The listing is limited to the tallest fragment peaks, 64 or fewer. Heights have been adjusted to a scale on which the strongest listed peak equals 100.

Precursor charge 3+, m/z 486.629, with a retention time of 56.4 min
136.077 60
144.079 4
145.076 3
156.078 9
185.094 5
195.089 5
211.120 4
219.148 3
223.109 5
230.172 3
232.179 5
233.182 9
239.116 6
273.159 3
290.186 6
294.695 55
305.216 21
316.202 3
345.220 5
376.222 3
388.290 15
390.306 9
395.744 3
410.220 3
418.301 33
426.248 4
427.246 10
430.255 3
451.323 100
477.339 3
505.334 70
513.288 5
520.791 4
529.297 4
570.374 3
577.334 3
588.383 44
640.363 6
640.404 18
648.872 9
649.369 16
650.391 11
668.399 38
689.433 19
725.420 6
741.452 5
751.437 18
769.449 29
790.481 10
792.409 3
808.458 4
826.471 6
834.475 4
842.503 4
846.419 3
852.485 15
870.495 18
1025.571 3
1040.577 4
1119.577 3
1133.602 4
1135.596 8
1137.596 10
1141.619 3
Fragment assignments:
451.323  y1 +K[TMTpro]
588.383  y2 +H
294.695  y2++
689.433  y3 +T
345.220  y3++
790.481  y4 +T
395.744  y4++
1040.577  y6 +SY
520.791  y6++
418.301  b1 +[TMTpro]-L
505.334  b2 +S
668.399  b3 +Y
769.449  b4 +T
870.495  b5 +T
570.374  y2-H2O
650.391  b3-H2O
751.437  b4-H2O
852.485  b5-H2O
390.306  a1
477.339  a2
640.404  a3
741.452  a4
842.503  a5
211.120  int. TH-CO
239.116  int. TH
136.077  imm Y
305.216  tag ion
Best match: [TMTpro]-LSYTTHK[TMTpro]
Reliability: 99%
Calculated monoisotopic mass: 1456.8535 Da; Share of listed intensity explained: 75%; Bond coverage: 6 of 6; Source protein: Brain-enriched guanylate kinase-associated protein (Begain, Q68EF6); Protein positions: 18-24; Protein's organism: Mus musculus; Order not fixed by the main ion series: none

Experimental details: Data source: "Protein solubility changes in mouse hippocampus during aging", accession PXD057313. The sample under study is from Mus musculus. Digestion: trypsin. Measured on Orbitrap Exploris 480 (HCD).